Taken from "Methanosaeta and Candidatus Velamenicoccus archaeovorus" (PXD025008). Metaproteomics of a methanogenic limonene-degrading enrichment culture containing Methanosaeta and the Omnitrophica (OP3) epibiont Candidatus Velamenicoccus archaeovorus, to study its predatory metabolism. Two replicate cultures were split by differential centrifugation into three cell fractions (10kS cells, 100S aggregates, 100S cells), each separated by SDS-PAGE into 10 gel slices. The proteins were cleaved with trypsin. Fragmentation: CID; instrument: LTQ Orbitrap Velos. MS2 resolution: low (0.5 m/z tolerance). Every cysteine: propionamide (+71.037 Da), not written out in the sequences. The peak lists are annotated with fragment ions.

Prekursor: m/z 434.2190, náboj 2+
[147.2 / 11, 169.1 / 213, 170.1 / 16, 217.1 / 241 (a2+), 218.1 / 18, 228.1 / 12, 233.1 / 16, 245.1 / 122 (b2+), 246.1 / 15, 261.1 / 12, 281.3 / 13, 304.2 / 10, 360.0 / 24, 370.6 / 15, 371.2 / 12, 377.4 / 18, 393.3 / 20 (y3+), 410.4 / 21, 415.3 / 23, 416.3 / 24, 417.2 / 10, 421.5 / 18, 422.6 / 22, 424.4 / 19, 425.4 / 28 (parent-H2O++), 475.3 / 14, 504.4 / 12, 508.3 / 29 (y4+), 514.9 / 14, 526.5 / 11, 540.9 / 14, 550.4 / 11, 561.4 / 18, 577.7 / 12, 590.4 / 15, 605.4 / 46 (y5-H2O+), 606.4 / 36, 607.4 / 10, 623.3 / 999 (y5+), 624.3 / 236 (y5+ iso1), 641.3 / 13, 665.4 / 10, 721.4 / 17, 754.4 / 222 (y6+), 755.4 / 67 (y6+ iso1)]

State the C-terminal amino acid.
The residue is lysine (K).

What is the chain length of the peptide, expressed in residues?
Length: 7 residues.

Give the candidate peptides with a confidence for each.
#1 LMDDFVK (prob. 99%)

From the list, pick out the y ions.
y3, y4, y5 and y6.